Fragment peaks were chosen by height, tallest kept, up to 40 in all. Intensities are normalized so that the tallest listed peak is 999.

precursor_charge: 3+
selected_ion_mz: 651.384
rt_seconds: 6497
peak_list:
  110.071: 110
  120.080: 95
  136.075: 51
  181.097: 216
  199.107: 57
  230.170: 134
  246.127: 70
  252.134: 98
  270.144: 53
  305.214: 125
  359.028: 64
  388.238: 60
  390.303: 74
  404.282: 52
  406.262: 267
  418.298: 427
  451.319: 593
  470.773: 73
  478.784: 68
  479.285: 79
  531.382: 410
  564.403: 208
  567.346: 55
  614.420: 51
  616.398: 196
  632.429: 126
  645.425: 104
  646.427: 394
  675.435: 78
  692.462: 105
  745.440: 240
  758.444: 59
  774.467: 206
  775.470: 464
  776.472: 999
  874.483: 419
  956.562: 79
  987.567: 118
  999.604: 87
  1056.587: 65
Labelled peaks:
* 451.32 = y1
* 564.40 = y2
* 692.46 = y3
* 406.26 = b1
* 616.40 = b3
* 745.44 = b4
* 874.48 = b5
* 987.57 = b6
* 675.44 = y3-NH3
* 305.21 = intact tag
Peptide call: [+304.2071]-TPLEELC[+57.0215]LQIK[+304.2071] (confidence 0.99)
Modifications: a TMTpro tag on the N-terminus, carbamidomethylation on C7 and a TMTpro tag on K11
Elemental formula: C75[13C]14H152N16[15N]4O25S
Monoisotopic mass: 1951.1309 Da
Explained intensity: 32%
Bonds covered: 8 of 10
From protein: ATP-dependent DNA/RNA helicase DHX36 (Dhx36, Q8VHK9)
Taxon: Mus musculus
Stretches of unproven order: P2-L3, C7-L8

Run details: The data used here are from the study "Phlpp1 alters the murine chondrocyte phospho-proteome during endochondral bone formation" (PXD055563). Taxonomy: Mus musculus. Conditions of this sample: material: chondrocytes; extract: total protein (unenriched); fraction: 09. Enzyme: trypsin. The instrument in this experiment was Orbitrap Fusion Lumos.